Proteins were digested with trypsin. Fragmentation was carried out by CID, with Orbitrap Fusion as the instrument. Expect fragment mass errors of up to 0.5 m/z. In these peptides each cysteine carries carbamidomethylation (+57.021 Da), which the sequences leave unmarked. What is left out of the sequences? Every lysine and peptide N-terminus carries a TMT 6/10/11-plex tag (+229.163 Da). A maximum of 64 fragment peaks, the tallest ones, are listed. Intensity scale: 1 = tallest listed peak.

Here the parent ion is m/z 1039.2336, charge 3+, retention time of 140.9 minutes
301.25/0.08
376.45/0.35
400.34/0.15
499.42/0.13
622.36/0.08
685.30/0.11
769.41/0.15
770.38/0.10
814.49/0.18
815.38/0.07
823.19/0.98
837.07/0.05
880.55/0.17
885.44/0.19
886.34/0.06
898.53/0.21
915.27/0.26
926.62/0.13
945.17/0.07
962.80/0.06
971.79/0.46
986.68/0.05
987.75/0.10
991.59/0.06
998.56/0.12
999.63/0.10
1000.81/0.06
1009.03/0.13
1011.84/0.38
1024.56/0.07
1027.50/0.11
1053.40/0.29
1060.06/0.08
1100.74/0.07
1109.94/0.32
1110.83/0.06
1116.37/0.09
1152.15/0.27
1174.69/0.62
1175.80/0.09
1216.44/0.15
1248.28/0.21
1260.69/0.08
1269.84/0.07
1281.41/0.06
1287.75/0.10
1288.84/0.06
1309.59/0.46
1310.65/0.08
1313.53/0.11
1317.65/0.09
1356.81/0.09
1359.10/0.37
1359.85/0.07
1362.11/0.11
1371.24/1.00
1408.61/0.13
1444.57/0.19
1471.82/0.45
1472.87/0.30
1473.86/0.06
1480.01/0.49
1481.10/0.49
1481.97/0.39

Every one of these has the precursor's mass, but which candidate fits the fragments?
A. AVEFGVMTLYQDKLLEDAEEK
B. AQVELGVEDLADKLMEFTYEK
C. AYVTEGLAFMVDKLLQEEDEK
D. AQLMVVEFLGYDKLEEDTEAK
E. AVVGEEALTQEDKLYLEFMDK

E; AVVGEEALTQEDKLYLEFMDK.

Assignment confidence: 99%
Explained peaks: b1 301.25, y1 376.45, b2 400.34, b3 499.42, y3 622.36, y4 769.41, y4 M+1 770.38, b6 814.49, b6 M+1 815.38, y9^2 823.19, y10^2 or y5-H2O 880.55, b7 885.44, b7 M+1 886.34, y5 898.53, b13^2 915.27, y11^2 945.17, b14-H2O^2 962.80, b14^2 971.79, b8 998.56, b8 M+1 999.63, y12^2 1009.03, b15^2 1053.40, y13^2 1060.06, b16-H2O^2 1100.74, b16^2 1109.94, y14^2 1116.37, y7 1174.69, y7 M+1 1175.80, y16^2 1216.44, y8-H2O 1269.84, y8 1287.75, y8 M+1 1288.84, y18^2 1309.59, b19^2 1313.53, b11 1356.81, y19^2 1359.10, y20^2 1408.61, b12 1471.82, b12 M+1 1472.87